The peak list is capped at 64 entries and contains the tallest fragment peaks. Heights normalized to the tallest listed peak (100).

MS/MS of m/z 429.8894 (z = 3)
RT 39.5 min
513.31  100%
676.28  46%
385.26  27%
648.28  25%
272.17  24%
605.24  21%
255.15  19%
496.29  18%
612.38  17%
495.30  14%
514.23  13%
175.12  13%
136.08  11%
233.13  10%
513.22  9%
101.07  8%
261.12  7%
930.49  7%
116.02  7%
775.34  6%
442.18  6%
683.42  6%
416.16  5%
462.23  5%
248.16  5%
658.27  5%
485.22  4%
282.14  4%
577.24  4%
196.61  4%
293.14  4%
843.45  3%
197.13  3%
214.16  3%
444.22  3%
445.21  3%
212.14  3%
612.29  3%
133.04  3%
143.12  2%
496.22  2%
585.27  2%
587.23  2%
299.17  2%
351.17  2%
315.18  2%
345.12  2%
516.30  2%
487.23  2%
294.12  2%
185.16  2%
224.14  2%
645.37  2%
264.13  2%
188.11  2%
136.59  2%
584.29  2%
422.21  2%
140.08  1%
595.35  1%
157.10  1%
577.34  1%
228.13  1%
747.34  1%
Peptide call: YPPSC[Carbamidomethyl]AVQLPR (confident)
Explained intensity: 81%
Bonds covered: 8 of 10
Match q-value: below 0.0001
Protein: Phenol 2-monooxygenase (SMACR_03046, A0A8S8ZU06)
Protein's organism: Sordaria macrospora
Observed mass: 1286.646 Da
Assigned peaks: 101.07 -> imm. Q; 133.04 -> imm. C(cam); 136.08 -> imm. Y; 136.59 -> y2^2+; 175.12 -> y1; 228.13 -> internal-VQ; 233.13 -> a2; 255.15 -> y2-NH3; 261.12 -> b2; 264.13 -> internal-PPS-H2O; 272.17 -> y2; 282.14 -> internal-PPS; 299.17 -> internal-AVQ; 345.12 -> internal-PSC[Carbamidomethyl]; 385.26 -> y3; 416.16 -> internal-PSC[Carbamidomethyl]A; 442.18 -> internal-PPSC[Carbamidomethyl]; 445.21 -> b4; 495.30 -> y4-H2O; 496.29 -> y4-NH3; 513.31 -> y4; 577.24 -> a5; 587.23 -> b5-H2O; 595.35 -> y5-NH3; 605.24 -> b5; 612.29 -> internal-PPSC[Carbamidomethyl]AV; 612.38 -> y5; 648.28 -> a6; 658.27 -> b6-H2O; 676.28 -> b6; 683.42 -> y6; 775.34 -> b7; 843.45 -> y7

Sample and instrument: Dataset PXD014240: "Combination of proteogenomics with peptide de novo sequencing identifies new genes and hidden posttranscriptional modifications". Organism(s): Sordaria macrospora. Experimental condition: strain: R19027 (wild type); genotype: wild type; genome: PRJNA391581; material: mycelium; time: 7 days; medium: BMM liquid medium; method: trypsin digestion, pH 8. The proteins were cleaved with trypsin.